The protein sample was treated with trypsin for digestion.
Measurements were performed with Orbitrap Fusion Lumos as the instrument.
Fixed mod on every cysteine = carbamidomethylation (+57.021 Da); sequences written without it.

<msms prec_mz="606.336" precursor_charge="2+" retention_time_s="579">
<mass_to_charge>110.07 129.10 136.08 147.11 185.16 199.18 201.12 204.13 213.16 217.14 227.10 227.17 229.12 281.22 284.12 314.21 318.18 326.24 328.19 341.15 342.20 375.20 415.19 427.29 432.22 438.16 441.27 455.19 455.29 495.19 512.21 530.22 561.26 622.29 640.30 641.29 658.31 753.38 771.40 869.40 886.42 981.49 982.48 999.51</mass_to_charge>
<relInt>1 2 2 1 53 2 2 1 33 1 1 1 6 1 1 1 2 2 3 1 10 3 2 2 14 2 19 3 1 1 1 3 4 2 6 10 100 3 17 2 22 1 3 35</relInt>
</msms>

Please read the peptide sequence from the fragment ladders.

Precursor m/z 606.336, charge 2+, neutral mass 1210.657 Da.

y fragments, read from the C-terminus, starting with one water and one proton (19.018):
y1 147.11: +128.09 = K
y2 204.13: +57.02 = G
y3 318.18: +114.05 = N
y4 375.20: +57.02 = G
y5 432.22: +57.02 = G
y6 561.26: +129.04 = E
y7 658.31: +97.05 = P
y8 771.40: +113.09 = L/I
y9 886.42: +115.02 = D
y10 999.51: +113.09 = L/I
From the last y ion to the intact peptide (MH+): 212.15 = a gap that could be L/I + V

b ions, from the N-terminus, starting at a proton (1.007):
b2 213.16: +212.15 = a gap that could be L/I + V
b3 326.24: +113.08 = L/I
b4 441.27: +115.03 = D

From these steps alone: <gap 212.15>LDLPEGGNGK. L = Leu or Ile.

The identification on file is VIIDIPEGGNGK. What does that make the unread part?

212.15 Da is VI, whose residues add up to 212.152.
Total: 1210.656 Da calculated, 1210.657 Da from the precursor.

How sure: 0.99
Interpreted peaks: 147.11: y1, 204.13: y2, 318.18: y3, 375.20: y4, 432.22: y5, 561.26: y6, 658.31: y7, 771.40: y8, 886.42: y9, 999.51: y10, 213.16: b2, 326.24: b3, 441.27: b4, 129.10: y1-H2O, 415.19: y5-NH3, 640.30: y7-H2O, 641.29: y7-NH3, 869.40: y9-NH3, 981.49: y10-H2O, 982.48: y10-NH3, 185.16: a2, 199.18: int. II-CO, 201.12: int. ID-CO, 227.10: int. PE, 227.17: int. II, 229.12: int. ID, 284.12: int. PEG, 342.20: int. IID, 455.19: int. PEGGN, 455.29: int. IIDI, 512.21: int. PEGGNG